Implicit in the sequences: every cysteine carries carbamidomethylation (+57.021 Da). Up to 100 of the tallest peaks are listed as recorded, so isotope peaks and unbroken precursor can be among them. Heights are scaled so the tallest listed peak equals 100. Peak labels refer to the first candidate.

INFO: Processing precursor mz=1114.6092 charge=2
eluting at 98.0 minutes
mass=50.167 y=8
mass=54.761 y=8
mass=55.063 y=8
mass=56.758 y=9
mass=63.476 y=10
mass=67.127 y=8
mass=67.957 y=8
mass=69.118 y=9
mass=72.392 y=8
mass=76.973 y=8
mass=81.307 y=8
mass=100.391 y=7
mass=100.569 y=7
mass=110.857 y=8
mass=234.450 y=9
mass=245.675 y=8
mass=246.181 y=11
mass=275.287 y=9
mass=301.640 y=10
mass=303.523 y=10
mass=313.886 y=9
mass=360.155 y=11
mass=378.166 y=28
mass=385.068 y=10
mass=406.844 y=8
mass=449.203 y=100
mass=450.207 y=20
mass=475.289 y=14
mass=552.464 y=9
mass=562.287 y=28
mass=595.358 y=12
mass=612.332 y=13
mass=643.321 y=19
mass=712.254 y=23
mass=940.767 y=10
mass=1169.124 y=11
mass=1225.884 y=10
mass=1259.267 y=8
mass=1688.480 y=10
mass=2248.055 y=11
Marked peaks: 246.181 = y2, 475.289 = y5, 378.166 = b3, 449.203 = b4, 562.287 = b5, 360.155 = b3-H2O, 595.358 = internal PQIQK, 450.207 = b4 iso1
Plausible peptides:
#1 [+42.0106]-ATYALPQIQKPAPNFAGTAVK: very likely
Modified residues: acetylation on the N-terminus
Elemental formula: C103H162N26O29
Mass error: +1.7 ppm
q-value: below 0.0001

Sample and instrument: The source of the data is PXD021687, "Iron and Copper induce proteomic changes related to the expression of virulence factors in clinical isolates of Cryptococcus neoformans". The biological source of the sample is Cryptococcus neoformans VNI. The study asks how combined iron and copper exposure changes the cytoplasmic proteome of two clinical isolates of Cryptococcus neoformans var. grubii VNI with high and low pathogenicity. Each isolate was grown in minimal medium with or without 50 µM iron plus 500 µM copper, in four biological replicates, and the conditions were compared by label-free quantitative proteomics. Protein digestion was performed with trypsin. The instrument in this experiment was Q Exactive HF.